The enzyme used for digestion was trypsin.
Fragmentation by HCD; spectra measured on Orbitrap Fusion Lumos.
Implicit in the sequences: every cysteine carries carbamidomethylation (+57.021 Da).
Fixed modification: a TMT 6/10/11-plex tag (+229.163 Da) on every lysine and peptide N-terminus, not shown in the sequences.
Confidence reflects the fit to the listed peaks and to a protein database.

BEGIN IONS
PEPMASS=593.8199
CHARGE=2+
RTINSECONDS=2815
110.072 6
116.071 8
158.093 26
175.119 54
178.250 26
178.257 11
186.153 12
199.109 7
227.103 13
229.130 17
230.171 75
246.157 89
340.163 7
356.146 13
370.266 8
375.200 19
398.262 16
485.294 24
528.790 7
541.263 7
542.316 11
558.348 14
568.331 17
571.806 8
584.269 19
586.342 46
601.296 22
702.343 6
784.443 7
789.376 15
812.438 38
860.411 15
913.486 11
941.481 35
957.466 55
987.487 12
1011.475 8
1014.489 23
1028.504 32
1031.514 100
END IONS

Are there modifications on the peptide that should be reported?
Negative.

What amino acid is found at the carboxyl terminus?
Arginine, written R.

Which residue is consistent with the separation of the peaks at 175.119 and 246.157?
Delta = 71.038; match: alanine (A) (residue mass 71.037).

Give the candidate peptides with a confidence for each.
  PASTPEEAR - very high

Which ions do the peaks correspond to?
y1 at 175.119 | y2 at 246.157 | y3 at 375.200 | y5 at 601.296 | y6 at 702.343 | y7 at 789.376 | y8 at 860.411 | b2 at 398.262 | b3 at 485.294 | b4 at 586.342 | b6 at 812.438 | b7 at 941.481 | y1-17 at 158.093 | y2-17 at 229.130 | y5-17 at 584.269 | b4-18 at 568.331 | a2 at 370.266 | a4 at 558.348 | a6 at 784.443 | a7 at 913.486 | internal TP at 199.109 | internal PE at 227.103 | internal PEE at 356.146 | cleaved tag at 230.171